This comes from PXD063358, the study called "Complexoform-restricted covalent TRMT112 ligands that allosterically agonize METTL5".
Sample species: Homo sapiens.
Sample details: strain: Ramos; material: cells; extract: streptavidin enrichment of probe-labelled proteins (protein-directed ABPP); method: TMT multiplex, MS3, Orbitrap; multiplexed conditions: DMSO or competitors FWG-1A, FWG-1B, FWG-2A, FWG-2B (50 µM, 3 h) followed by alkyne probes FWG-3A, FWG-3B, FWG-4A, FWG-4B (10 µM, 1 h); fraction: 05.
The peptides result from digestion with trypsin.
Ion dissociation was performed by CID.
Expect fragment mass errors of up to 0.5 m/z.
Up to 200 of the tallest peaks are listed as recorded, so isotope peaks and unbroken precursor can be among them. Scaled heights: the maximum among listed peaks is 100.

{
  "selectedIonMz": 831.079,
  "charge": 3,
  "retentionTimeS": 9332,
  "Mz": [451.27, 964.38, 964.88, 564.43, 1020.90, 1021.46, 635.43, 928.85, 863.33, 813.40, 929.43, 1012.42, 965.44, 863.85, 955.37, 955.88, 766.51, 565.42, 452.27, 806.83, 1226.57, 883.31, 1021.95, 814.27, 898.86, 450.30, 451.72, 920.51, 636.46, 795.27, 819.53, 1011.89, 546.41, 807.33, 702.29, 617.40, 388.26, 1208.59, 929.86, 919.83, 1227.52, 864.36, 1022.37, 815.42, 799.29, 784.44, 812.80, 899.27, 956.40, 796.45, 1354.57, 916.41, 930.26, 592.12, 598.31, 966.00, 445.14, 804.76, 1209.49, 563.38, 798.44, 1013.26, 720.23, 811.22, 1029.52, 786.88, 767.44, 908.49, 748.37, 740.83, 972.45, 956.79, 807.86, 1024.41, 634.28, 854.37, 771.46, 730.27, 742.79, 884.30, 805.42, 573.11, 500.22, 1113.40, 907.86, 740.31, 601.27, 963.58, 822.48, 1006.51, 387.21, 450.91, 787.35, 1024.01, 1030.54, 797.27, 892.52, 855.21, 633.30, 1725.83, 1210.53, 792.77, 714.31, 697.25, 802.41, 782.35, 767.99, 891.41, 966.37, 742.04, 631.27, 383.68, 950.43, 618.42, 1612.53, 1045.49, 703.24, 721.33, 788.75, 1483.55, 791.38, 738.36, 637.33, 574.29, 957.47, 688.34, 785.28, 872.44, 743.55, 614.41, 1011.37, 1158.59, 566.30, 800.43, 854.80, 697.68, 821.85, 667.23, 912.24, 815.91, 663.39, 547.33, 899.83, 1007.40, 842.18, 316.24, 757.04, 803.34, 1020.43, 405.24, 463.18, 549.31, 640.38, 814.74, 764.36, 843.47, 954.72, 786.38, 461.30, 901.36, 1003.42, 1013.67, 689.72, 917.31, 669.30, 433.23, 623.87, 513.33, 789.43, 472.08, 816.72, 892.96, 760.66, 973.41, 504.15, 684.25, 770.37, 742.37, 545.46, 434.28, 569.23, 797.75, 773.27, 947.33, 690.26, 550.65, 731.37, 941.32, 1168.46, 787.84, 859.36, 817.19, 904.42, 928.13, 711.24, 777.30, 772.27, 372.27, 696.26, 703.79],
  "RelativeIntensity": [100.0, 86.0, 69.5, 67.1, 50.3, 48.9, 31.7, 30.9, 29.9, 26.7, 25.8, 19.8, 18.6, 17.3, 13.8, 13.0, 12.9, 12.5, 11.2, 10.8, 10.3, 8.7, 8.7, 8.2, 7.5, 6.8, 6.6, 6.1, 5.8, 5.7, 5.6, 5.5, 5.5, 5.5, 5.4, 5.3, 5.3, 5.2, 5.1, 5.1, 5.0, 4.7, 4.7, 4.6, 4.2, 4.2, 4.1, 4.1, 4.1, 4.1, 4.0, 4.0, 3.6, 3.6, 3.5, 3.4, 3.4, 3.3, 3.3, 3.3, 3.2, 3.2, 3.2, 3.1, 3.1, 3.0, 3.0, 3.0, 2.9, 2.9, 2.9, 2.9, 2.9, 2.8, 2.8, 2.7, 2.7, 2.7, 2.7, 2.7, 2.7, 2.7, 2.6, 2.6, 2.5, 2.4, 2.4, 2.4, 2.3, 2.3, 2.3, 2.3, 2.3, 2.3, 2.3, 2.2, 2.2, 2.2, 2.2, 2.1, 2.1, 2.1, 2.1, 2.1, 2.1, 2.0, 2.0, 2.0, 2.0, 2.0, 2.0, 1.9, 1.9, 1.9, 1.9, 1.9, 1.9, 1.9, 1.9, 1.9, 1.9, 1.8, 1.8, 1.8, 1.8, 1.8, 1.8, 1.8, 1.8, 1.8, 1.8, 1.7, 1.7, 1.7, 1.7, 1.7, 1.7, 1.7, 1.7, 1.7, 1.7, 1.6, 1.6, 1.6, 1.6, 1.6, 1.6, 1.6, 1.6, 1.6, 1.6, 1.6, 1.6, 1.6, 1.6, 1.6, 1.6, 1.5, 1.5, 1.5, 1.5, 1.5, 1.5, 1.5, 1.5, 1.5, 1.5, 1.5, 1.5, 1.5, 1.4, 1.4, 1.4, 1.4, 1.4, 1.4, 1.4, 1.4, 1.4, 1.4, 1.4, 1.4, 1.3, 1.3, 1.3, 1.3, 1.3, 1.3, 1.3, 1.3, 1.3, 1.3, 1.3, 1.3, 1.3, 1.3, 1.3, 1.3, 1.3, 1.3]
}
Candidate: SDLEM(+15.99)QYETLQEELMALK(+304.21) 99%
Modifications: oxidation on M5 and a TMTpro tag on K18 | Monoisotopic mass: 2490.2194 Da | From protein: Keratin, type I cytoskeletal 9 (KRT9, P35527) | Position in protein: 272-289 | Measured neutral mass: 2490.215 Da
Explained peaks:
445.14 b4
451.27 y1
546.41 y2-H2O
547.33 y2-H2O iso1
564.43 y2
565.42 y2 iso1
617.40 y3-H2O
618.42 y3-H2O iso1
635.43 y3
636.46 y3 iso1
702.29 b6-H2O
703.24 b6-H2O iso1
720.23 b6
721.33 b6 iso1
766.51 y4
767.44 y4 iso1
806.83 b13++
863.33 b14++
883.31 b7
884.30 b7 iso1
928.85 b15++
955.37 b16-H2O++
964.38 b16++
1012.42 b8
1013.26 b8 iso1
1020.90 b17++
1024.01 y14++
1113.40 b9
1226.57 b10
1227.52 b10 iso1
1354.57 b11
1725.83 b14